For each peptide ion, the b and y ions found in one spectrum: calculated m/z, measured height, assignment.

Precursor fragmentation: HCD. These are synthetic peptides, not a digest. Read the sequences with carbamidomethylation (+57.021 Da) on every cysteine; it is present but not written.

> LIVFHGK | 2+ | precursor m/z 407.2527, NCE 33
- 147.113 (1000) (y1)
- 204.134 (383) (y2)
- 227.175 (184) (b2)
- 341.193 (657) (y3)
- 488.262 (360) (y4)
- 587.330 (963) (y5)
- 700.414 (274) (y6)

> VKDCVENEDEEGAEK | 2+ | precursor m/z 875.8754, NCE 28
- 147.113 (219) (y1)
- 228.171 (239) (b2)
- 343.198 (278) (b3)
- 404.214 (286) (y4)
- 777.326 (315) (y7)
- 826.341 (628) (y14²⁺)
- 1020.412 (381) (y9)
- 1089.452 (260) (b9)
- 1149.454 (564) (y10)
- 1408.553 (342) (y12)
- 1475.595 (246) (b13)
- 1523.580 (1000) (y13)

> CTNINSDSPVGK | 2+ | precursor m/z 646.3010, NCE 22
- 147.113 (341) (y1)
- 204.134 (378) (y2)
- 262.086 (371) (b2)
- 376.129 (225) (b3)
- 400.255 (247) (y4)
- 487.287 (235) (y5)
- 489.213 (396) (b4)
- 689.346 (322) (y7)
- 803.389 (1000) (y8)
- 916.473 (478) (y9)
- 1030.516 (467) (y10)
- 1088.468 (144) (b10)

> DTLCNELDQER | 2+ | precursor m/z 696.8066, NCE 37
- 175.119 (443) (y1)
- 217.082 (415) (b2)
- 304.162 (155) (y2)
- 330.166 (44) (b3)
- 432.220 (976) (y3)
- 547.247 (539) (y4)
- 660.331 (669) (y5)
- 789.374 (400) (y6)
- 903.417 (934) (y7)
- 1063.447 (1000) (y8)
- 1176.531 (190) (y9)

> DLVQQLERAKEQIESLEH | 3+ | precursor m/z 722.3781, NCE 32
- 156.077 (1000) (y1)
- 229.118 (697) (b2)
- 243.121 (80) (y4²⁺)
- 285.119 (141) (y2)
- 328.187 (237) (b3)
- 398.203 (50) (y3)
- 456.245 (42) (b4)
- 485.235 (126) (y4)
- 584.304 (81) (b5)
- 591.336 (39) (b10²⁺)
- 614.278 (138) (y5)
- 655.857 (120) (b11²⁺)
- 670.352 (121) (y11²⁺)
- 697.388 (31) (b6)
- 719.886 (50) (b12²⁺)
- 727.362 (89) (y6)
- 734.873 (126) (y12²⁺)
- 791.415 (254) (y13²⁺)
- 840.949 (30) (b14²⁺)
- 855.444 (425) (y14²⁺)
- 884.465 (41) (b15²⁺)
- 919.474 (624) (y15²⁺)
- 941.007 (34) (b16²⁺)
- 969.008 (339) (y16²⁺)
- 982.532 (36) (b8)
- 984.463 (111) (y8)
- 1005.529 (111) (b17²⁺)
- 1053.569 (74) (b9)

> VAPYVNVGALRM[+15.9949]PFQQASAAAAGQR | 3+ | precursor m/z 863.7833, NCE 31
- 171.113 (138) (b2)
- 175.119 (117) (y1)
- 268.166 (80) (b3)
- 360.199 (563) (y3)
- 431.229 (208) (b4)
- 431.236 (208) (y4)
- 502.273 (124) (y5)
- 530.297 (75) (b5)
- 573.310 (480) (y6)
- 644.340 (265) (b6)
- 644.347 (265) (y7)
- 644.348 (265) (b12²⁺)
- 651.831 (22) (y13²⁺)
- 731.379 (483) (y8)
- 743.409 (44) (b7)
- 802.417 (368) (y9)
- 803.399 (272) (y15²⁺)
- 859.941 (126) (y16²⁺)
- 871.467 (32) (b9)
- 895.460 (172) (y17²⁺)
- 923.971 (1000) (y18²⁺)
- 930.475 (251) (y10)
- 973.501 (272) (b18²⁺)
- 973.505 (272) (y19²⁺)
- 1030.526 (836) (y20²⁺)
- 1058.534 (160) (y11)
- 1080.057 (502) (b21²⁺)
- 1080.061 (502) (y21²⁺)
- 1161.592 (167) (y22²⁺)
- 1205.602 (37) (y12)
- 1210.119 (173) (y23²⁺)
- 1302.655 (109) (y13)

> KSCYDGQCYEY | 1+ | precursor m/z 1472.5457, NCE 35
- 216.134 (55) (b2)
- 311.124 (11) (y2)
- 376.165 (156) (b3)
- 474.187 (15) (y3)
- 539.228 (252) (b4)
- 634.218 (60) (y4)
- 654.255 (1000) (b5)
- 711.277 (189) (b6)
- 762.276 (37) (y5)
- 839.335 (427) (b7)
- 999.366 (200) (b8)
- 1097.388 (17) (y8)
- 1162.429 (145) (b9)
- 1291.472 (165) (b10)

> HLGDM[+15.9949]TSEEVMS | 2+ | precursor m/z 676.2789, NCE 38
- 106.050 (95) (y1)
- 237.090 (544) (y2)
- 251.150 (364) (b2)
- 308.172 (62) (b3)
- 423.199 (269) (b4)
- 570.234 (196) (b5)
- 671.282 (269) (b6)
- 758.314 (125) (b7)
- 887.356 (451) (b8)
- 1016.399 (1000) (b9)
- 1115.467 (196) (b10)

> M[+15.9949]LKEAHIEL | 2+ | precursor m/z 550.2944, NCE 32
- 132.102 (49) (y1)
- 261.127 (42) (b2)
- 261.145 (49) (y2)
- 363.684 (1000) (b6²⁺)
- 374.229 (81) (y3)
- 389.222 (19) (b3)
- 420.226 (271) (b7²⁺)
- 420.235 (271) (y7²⁺)
- 476.777 (15) (y8²⁺)
- 484.747 (501) (b8²⁺)
- 511.287 (52) (y4)
- 582.325 (48) (y5)
- 589.301 (114) (b5)
- 711.367 (89) (y6)
- 726.360 (700) (b6)
- 839.444 (298) (b7)
- 839.462 (298) (y7)
- 952.546 (31) (y8)
- 968.487 (13) (b8)